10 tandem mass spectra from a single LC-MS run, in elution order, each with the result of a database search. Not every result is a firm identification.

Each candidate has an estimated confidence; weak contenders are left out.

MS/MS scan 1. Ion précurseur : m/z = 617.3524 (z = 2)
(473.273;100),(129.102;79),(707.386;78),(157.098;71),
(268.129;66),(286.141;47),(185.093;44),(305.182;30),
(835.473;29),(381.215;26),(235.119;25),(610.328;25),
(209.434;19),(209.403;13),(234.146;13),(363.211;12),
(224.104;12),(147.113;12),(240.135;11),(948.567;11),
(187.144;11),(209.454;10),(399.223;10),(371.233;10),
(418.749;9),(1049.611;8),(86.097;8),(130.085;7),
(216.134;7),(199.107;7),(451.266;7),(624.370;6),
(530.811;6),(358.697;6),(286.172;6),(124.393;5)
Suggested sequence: SPTIKPHPAASK
Confidence: confident, 99%
Also possible: nothing close
Calculated mass: 1232.6877 Da
Backbone bonds with an ion: 9 of 11
Neutral mass: 1232.690 Da
Fragment annotation: 86.097 (imm L/I); 129.102 (y1-H2O+); 130.085 (y1-NH3+); 147.113 (y1+); 157.098 (a2+); 185.093 (b2+); 199.107 (internal PT); 216.134 (y2-H2O+); 234.146 (y2+); 235.119 (internal PH); 240.135 (internal PAA); 268.129 (b3-H2O+); 286.141 (b3+); 305.182 (y3+); 363.211 (internal KPH); 381.215 (b7++); 399.223 (b4+); 473.273 (y5+); 610.328 (y6+); 624.370 (b6+); 707.386 (y7+); 835.473 (y8+); 948.567 (y9+); 1049.611 (y10+)

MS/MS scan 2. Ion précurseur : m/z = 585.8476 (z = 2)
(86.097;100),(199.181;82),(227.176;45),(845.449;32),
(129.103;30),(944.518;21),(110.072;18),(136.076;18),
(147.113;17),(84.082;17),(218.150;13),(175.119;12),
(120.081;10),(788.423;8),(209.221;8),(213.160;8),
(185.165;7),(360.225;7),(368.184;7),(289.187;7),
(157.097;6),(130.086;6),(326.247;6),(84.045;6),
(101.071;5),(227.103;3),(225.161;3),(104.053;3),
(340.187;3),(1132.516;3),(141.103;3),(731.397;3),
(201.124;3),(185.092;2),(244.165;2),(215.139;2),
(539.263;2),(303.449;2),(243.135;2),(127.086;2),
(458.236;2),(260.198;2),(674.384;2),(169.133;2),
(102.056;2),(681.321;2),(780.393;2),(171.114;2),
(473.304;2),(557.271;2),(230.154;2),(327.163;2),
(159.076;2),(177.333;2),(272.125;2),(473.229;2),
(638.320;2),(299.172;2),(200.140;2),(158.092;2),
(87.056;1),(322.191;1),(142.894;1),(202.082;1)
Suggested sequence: IIVGGGSGGLAAAK
Confidence: confident, 99%
Also possible: nothing close
Calculated mass: 1169.6768 Da
Backbone bonds with an ion: 9 of 13
Neutral mass: 1169.681 Da
Fragment annotation: 84.082 (imm K-NH3); 86.097 (imm L/I); 129.103 (y1-H2O+); 130.086 (y1-NH3+); 147.113 (y1+); 157.097 (internal VG); 171.114 (internal GL); 185.165 (internal IV-CO); 199.181 (a2+); 200.140 (y2-H2O+); 201.124 (y2-NH3+); 202.082 (internal GGS); 213.160 (internal IV); 218.150 (y2+); 227.176 (b2+); 289.187 (y3+); 299.172 (internal GGLA); 326.247 (b3+); 360.225 (y4+); 473.304 (y5+); 674.384 (y8+); 788.423 (y10+); 845.449 (y11+); 944.518 (y12+)

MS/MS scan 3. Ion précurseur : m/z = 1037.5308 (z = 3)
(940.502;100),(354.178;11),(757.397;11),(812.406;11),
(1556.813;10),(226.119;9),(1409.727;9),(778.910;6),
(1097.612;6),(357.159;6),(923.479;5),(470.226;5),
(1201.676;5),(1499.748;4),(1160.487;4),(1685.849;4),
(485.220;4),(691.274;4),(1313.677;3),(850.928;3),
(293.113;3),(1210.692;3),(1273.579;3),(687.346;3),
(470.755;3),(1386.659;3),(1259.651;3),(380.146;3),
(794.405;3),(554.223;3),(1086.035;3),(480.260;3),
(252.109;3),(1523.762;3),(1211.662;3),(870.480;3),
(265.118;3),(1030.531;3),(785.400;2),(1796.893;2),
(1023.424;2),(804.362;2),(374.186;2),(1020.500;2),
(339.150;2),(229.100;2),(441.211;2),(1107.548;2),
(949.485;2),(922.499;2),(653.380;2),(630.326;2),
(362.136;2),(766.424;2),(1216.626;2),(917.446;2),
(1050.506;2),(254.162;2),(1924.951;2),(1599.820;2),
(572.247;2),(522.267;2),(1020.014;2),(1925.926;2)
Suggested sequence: MPQQSVLLLHAC[+57.0215]AHNPTGVDPRPEQWK picked at isotope +1
Confidence: probable, 90%
Also possible: nothing close
Calculated mass: 3108.5386 Da
Backbone bonds with an ion: 9 of 26
Neutral mass: 3109.571 Da (M+1 peak)
Fragment annotation: 226.119 (internal PQ); 229.100 (b2+); 252.109 (internal HN); 254.162 (internal PR); 339.150 (b3-H2O+); 354.178 (internal PQQ); 357.159 (b3+); 441.211 (internal PQQS); 470.226 (internal PTGVD); 470.755 (y7++); 480.260 (internal PRPE); 485.220 (b4+); 572.247 (b5+); 687.346 (y5+); 785.400 (b14-NH3++); 850.928 (b15++); 922.499 (y7-H2O+); 923.479 (y7-NH3+); 940.502 (y7+); 1050.506 (y18++); 1409.727 (y12+); 1523.762 (y13+)

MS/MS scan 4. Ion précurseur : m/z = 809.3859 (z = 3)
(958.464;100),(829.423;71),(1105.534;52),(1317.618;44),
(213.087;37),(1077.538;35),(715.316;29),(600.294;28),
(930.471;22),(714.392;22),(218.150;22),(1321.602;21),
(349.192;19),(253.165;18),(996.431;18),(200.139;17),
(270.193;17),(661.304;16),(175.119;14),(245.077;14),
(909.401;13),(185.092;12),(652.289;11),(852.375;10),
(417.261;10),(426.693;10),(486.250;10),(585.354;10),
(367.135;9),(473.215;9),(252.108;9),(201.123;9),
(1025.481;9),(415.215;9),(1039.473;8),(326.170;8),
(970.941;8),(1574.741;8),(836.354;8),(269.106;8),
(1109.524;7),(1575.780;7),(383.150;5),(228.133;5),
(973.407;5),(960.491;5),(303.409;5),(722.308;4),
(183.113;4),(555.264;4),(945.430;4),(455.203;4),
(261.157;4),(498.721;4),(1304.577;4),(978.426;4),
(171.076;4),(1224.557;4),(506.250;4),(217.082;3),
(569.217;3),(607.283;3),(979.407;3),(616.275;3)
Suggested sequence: LRFPAEDEFPDLSGHN[+0.9840]NHMAK
Confidence: probable, 90%
Also possible: LRFPAEDEFPDLSGHNN[+0.9840]HMAK - unlikely, 10%
Too few site-determining ions to place the modification firmly.
Calculated mass: 2425.1121 Da
Backbone bonds with an ion: 17 of 20
Neutral mass: 2425.136 Da
Fragment annotation (best match): 185.092 (internal PD-CO); 200.139 (y2-H2O+); 201.123 (y2-NH3+); 213.087 (internal PD); 217.082 (internal ED-CO); 218.150 (y2+); 245.077 (internal ED); 252.108 (internal NH); 253.165 (b2-NH3+); 269.106 (internal HM); 270.193 (b2+); 326.170 (internal PDL); 349.192 (y3+); 367.135 (internal HN[+0.9840]N); 383.150 (internal NHM); 415.215 (b7++); 417.261 (b3+); 426.693 (y7++); 455.203 (y8++); 486.250 (y4+); 498.721 (y9++); 555.264 (y10++); 585.354 (b5+); 600.294 (y5+); 607.283 (internal PDLSGH); 652.289 (y12-H2O++); 661.304 (y12++); 714.392 (b6+); 715.316 (y6+); 829.423 (b7+); 852.375 (y7+); 909.401 (y8+); 930.471 (a8+); 958.464 (b8+); 970.941 (b17++); 978.426 (y9-H2O+); 979.407 (y9-NH3+); 996.431 (y9+); 1039.473 (b18++); 1077.538 (a9+); 1105.534 (b9+); 1109.524 (y10+); 1224.557 (y11+); 1304.577 (y12-NH3+); 1317.618 (b11+); 1321.602 (y12+); 1574.741 (b14+)

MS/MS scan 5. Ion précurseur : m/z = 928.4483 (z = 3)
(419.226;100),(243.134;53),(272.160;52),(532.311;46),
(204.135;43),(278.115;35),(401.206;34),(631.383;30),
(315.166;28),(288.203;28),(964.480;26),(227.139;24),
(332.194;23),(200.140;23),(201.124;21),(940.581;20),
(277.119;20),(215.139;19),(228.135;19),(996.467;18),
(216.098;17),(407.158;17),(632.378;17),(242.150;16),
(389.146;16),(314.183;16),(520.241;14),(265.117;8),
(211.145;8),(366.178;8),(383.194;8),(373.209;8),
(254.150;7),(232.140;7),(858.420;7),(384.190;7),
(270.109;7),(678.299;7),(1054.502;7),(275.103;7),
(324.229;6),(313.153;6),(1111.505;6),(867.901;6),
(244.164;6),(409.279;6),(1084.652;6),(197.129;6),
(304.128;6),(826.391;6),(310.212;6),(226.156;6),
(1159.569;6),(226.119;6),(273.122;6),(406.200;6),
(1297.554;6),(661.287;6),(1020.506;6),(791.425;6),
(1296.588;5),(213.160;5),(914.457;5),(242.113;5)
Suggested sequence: SALEYNIFEGM[+15.9949]EC[+57.0215]HGSPLVVISQGK picked at isotope +2
Confidence: likely, 80%
Also possible: SALEYN[+0.9840]IFEGM[+15.9949]EC[+57.0215]HGSPLVVISQGK picked at isotope +1 - unlikely, 10%
The extra dalton could be deamidation or an isotope peak.
Neutral mass: 2782.323 Da (M+2 peak)
Fragment annotation (best match): 200.140 (internal NI-CO); 201.124 (internal IS); 204.135 (y2+); 211.145 (internal PL); 213.160 (internal LV); 215.139 (internal LE-CO); 216.098 (internal SQ); 228.135 (internal NI); 242.113 (internal GSP); 243.134 (internal LE); 244.164 (a3+); 254.150 (b3-H2O+); 272.160 (b3+); 273.122 (internal SQG); 277.119 (internal FE); 278.115 (internal YN); 310.212 (internal PLV); 314.183 (y3-H2O+); 315.166 (y3-NH3+); 332.194 (y3+); 373.209 (a4+); 383.194 (b4-H2O+); 389.146 (internal EYN-H2O); 401.206 (b4+); 406.200 (internal LEY); 407.158 (internal EYN); 409.279 (internal PLVV); 419.226 (y4+); 520.241 (internal LEYN); 532.311 (y5+); 631.383 (y6+); 661.287 (b6-NH3+); 678.299 (b6+); 940.581 (y9+); 1084.652 (y11+)

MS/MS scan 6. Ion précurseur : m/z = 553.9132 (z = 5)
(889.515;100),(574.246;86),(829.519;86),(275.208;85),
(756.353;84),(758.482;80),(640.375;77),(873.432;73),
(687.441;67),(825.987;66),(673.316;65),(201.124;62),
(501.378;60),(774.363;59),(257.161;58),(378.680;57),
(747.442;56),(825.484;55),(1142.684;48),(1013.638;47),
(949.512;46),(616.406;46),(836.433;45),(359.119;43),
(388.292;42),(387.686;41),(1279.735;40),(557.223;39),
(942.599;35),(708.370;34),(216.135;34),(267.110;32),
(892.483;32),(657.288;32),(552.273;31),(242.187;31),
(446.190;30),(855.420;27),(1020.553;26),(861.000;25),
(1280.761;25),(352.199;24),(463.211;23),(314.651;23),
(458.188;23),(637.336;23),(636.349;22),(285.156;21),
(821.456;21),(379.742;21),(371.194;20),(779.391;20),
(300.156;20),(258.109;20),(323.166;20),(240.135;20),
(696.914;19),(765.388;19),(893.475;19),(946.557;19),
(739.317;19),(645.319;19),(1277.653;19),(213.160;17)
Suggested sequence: SKDDQVTVIGAGVTLHEALAAADLLKK picked at isotope +2
Confidence: confident, 99%
Also possible: nothing close
Calculated mass: 2762.5178 Da
Backbone bonds with an ion: 22 of 26
Neutral mass: 2764.530 Da (M+2 peak)
Fragment annotation: 201.124 (internal VT); 213.160 (internal VI); 216.135 (b2+); 242.187 (internal LK); 258.109 (internal AAD); 267.110 (internal HE); 275.208 (y2+); 285.156 (internal GAGV); 300.156 (internal ADL); 352.199 (internal TLH); 359.119 (internal DDQ); 371.194 (internal AADL); 378.680 (b7-H2O++); 379.742 (y7++); 387.686 (b7++); 388.292 (y3+); 446.190 (b4+); 458.188 (internal DDQV); 501.378 (y4+); 557.223 (b5-NH3+); 574.246 (b5+); 616.406 (y5+); 640.375 (y12++); 645.319 (a6+); 673.316 (b6+); 687.441 (y6+); 696.914 (y13++); 747.442 (y14++); 756.353 (b7-H2O+); 758.482 (y7+); 774.363 (b7+); 825.484 (y16++); 825.987 (y16++ M+1); 829.519 (y8+); 855.420 (b8-H2O+); 861.000 (y17++); 873.432 (b8+); 889.515 (y18++); 942.599 (y9+); 1013.638 (y10+); 1142.684 (y11+); 1279.735 (y12+)

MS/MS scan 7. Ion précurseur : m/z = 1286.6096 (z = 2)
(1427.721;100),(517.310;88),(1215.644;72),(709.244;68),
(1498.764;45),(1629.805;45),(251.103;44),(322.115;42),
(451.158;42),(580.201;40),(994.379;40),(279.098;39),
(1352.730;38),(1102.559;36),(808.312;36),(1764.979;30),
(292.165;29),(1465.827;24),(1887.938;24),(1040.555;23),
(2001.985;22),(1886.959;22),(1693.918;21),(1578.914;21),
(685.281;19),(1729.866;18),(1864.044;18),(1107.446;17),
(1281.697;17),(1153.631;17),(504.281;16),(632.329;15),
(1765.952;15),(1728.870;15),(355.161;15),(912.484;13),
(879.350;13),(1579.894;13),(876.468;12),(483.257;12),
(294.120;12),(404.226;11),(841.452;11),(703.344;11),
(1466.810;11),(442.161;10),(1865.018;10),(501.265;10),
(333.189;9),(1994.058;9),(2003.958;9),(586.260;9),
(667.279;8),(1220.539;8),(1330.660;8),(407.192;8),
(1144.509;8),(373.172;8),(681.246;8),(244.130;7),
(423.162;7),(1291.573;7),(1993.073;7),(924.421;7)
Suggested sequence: DYYKN[+0.9840]GTVMAPDLPEMLDLAGTR picked at isotope +1
Confidence: probable, 90%
Also possible: nothing close
Calculated mass: 2570.2033 Da
Backbone bonds with an ion: 15 of 22
Neutral mass: 2571.205 Da (M+1 peak)
Fragment annotation: 244.130 (internal KN[+0.9840]); 251.103 (a2+); 279.098 (b2+); 292.165 (internal YK); 333.189 (y3+); 373.172 (internal N[+0.9840]GTV); 404.226 (y4+); 407.192 (internal YKN[+0.9840]); 442.161 (b3+); 517.310 (y5+); 586.260 (internal PEMLD); 667.279 (b5-H2O+); 685.281 (b5+); 876.468 (y8+); 924.421 (b8-H2O+); 1102.559 (y10+); 1144.509 (b10+); 1215.644 (y11+); 1330.660 (y12+); 1427.721 (y13+); 1498.764 (y14+); 1629.805 (y15+); 1728.870 (y16+); 1729.866 (y16+ M+1); 1886.959 (y18+); 2001.985 (y19+)

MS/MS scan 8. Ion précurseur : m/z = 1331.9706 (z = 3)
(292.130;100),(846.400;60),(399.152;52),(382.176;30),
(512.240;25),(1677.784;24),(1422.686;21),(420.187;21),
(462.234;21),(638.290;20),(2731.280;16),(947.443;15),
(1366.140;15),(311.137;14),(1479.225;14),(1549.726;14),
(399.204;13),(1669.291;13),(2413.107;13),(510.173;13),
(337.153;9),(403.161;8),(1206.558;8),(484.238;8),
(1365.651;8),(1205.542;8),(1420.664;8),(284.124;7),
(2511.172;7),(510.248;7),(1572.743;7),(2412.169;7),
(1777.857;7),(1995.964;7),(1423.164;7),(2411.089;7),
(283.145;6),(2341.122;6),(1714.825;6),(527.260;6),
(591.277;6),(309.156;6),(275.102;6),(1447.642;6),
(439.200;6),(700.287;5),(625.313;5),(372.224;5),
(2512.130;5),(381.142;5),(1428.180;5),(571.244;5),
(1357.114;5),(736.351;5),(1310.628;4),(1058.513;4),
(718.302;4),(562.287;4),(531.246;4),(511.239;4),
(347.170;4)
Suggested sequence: AFYQQPDADIIGYVASEEAFVKESKEETPGTEWEK picked at isotope +2
Confidence: probable, 90%
Also possible: nothing close
Calculated mass: 3990.8687 Da
Backbone bonds with an ion: 12 of 34
Neutral mass: 3992.890 Da (M+2 peak)
Fragment annotation: 284.124 (internal PDA); 382.176 (b3+); 399.152 (internal PDAD); 420.187 (internal YQQ); 439.200 (internal FYQ); 462.234 (y3+); 591.277 (y4+); 638.290 (b5+); 846.400 (y7+); 947.443 (y8+); 1205.542 (y10+); 1357.114 (y24-NH3++); 1365.651 (y24++); 1420.664 (y12+); 1549.726 (y13+); 1669.291 (y30-NH3++); 1677.784 (y14+); 2411.089 (y21+)

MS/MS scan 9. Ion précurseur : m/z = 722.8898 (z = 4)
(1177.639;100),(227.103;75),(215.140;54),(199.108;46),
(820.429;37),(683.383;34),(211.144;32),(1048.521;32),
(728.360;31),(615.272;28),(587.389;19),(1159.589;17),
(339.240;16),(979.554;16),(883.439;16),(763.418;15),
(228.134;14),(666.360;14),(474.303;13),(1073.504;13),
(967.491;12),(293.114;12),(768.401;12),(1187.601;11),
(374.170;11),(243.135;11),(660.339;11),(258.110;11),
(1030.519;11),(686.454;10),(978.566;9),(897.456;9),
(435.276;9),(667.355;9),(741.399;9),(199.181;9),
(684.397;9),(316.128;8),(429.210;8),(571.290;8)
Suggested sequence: IGEWELIQESSVPLKPLFGPGYTGIR picked at isotope +2
Confidence: likely, 75%
Also possible: IGEWELIQ[+0.9840]ESSVPLKPLFGPGYTGIR picked at isotope +1 - unlikely, 15%
The extra dalton could be deamidation or an isotope peak.
Neutral mass: 2887.530 Da (M+2 peak)
Fragment annotation (best match): 339.240 (internal PLK); 429.210 (internal WEL); 615.272 (b5+); 666.360 (y6+); 728.360 (b6+); 763.418 (y7+); 820.429 (y8+); 967.491 (y9+); 1177.639 (y11+)

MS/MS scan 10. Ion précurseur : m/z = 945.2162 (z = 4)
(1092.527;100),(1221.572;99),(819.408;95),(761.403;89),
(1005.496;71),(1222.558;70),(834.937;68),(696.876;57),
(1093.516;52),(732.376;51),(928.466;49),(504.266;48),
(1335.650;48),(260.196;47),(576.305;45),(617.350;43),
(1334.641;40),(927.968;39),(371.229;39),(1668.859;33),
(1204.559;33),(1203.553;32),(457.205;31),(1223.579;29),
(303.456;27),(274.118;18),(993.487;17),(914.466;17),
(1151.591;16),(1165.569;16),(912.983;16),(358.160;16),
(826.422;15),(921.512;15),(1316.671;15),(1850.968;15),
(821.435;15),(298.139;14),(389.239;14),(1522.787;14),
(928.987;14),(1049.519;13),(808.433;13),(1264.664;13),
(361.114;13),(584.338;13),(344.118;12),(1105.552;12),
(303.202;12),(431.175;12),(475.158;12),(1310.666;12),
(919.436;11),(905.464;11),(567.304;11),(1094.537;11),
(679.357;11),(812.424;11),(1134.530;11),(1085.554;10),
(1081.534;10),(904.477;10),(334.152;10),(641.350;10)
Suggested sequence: KIENVSHLTELQEFWMNDNLLESWSDLDELK picked at isotope +2
Confidence: likely, 75%
Also possible: KIENVSHLTELQEFWMNDN[+0.9840]LLESWSDLDELK picked at isotope +1 - unlikely, 10%; KIENVSHLTELQEFWMN[+0.9840]DNLLESWSDLDELK picked at isotope +1 - unlikely, 10%
The extra dalton could be deamidation or an isotope peak.
Neutral mass: 3776.836 Da (M+2 peak)
Fragment annotation (best match): 260.196 (y2+); 274.118 (internal SW); 334.152 (internal FW); 344.118 (internal NDN); 358.160 (internal LDE); 371.229 (b3+); 389.239 (y3+); 431.175 (internal SDLD); 457.205 (internal NDNL); 475.158 (internal MNDN); 504.266 (y4+); 567.304 (b5-NH3+); 576.305 (b10++); 584.338 (b5+); 617.350 (y5+); 696.876 (b12++); 732.376 (y6+); 761.403 (b13++); 808.433 (b7+); 819.408 (y7+); 826.422 (b14-NH3++); 834.937 (b14++); 904.477 (b8-NH3+); 921.512 (b8+); 927.968 (b15++); 928.466 (b15++ M+1); 993.487 (b16++); 1005.496 (y8+); 1092.527 (y9+); 1151.591 (b10+); 1203.553 (y10-H2O+); 1204.559 (y10-H2O+ M+1); 1221.572 (y10+); 1334.641 (y11+); 1335.650 (y11+ M+1); 1668.859 (b14+)

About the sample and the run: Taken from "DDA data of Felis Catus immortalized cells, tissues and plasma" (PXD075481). The sample under study is from Felis catus. Sample conditions: material: brain tissue; health: healthy. Digestion protease: trypsin. Acquisition: HCD on Q Exactive HF.